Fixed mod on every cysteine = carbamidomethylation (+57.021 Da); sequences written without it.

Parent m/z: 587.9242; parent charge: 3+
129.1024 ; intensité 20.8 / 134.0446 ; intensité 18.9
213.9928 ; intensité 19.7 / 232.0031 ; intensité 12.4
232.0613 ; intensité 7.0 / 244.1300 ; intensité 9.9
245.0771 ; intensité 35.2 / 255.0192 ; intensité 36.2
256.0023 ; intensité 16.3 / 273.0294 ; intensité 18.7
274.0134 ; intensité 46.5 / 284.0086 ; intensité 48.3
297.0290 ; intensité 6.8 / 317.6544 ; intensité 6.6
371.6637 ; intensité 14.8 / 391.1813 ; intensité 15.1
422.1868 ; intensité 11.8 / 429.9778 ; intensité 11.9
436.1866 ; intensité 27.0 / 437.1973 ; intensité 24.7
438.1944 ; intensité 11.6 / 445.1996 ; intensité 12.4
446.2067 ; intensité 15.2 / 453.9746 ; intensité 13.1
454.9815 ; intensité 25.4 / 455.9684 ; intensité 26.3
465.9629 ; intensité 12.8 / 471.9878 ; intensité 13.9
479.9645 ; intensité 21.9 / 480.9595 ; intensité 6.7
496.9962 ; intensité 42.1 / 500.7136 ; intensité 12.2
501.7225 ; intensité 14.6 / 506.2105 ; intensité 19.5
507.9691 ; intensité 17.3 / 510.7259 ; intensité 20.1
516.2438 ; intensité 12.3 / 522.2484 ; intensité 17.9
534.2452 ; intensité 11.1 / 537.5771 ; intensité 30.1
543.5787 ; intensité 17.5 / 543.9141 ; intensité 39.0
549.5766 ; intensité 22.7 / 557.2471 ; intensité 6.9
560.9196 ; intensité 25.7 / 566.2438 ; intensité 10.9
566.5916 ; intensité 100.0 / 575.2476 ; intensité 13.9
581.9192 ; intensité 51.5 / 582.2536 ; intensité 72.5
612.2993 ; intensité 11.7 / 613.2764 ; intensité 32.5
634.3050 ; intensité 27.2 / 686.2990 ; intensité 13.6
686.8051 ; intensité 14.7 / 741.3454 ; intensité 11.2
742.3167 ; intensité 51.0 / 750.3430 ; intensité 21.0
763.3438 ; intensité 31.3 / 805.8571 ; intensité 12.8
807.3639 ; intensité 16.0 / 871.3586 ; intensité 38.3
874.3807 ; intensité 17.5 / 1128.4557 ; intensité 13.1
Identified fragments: 134.0446 = y1 | 391.1813 = y3 | 506.2105 = y4 | 634.3050 = y5 | 317.6544 = y5++ | 763.3438 = y6 | 446.2067 = y7++ | 510.7259 = y8++ | 575.2476 = y9++ | 613.2764 = b5 | 742.3167 = b6 | 371.6637 = b6++ | 871.3586 = b7 | 436.1866 = b7++ | 1128.4557 = b9 | 686.2990 = b11++ | 750.3430 = b12++ | 245.0771 = y2-H2O | 874.3807 = y7-NH3 | 437.1973 = y7-H2O++ | 501.7225 = y8-H2O++ | 566.2438 = y9-H2O++ | 807.3639 = b7-CH4SO | 741.3454 = b12-H2O++ | 805.8571 = b13-H2O++ | 566.5916 = p-CH4SO+++ | 581.9192 = p-H2O+++ | 582.2536 = p-NH3+++ | 244.1300 = internal KD | 686.8051 = b11++ iso1
Call: M[Oxidation]PRPDEEQEKDKED
Estimated probability: 0.99
Modifications: oxidation on M1 | Formula: C70H112N20O31S | Precursor error: -0.9 ppm | Explained intensity: 54% | Observed mass: 1760.751 Da | Residues the ladder does not order: M1-D5

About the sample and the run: The sample derives from Homo sapiens. Peptide fragmentation: HCD.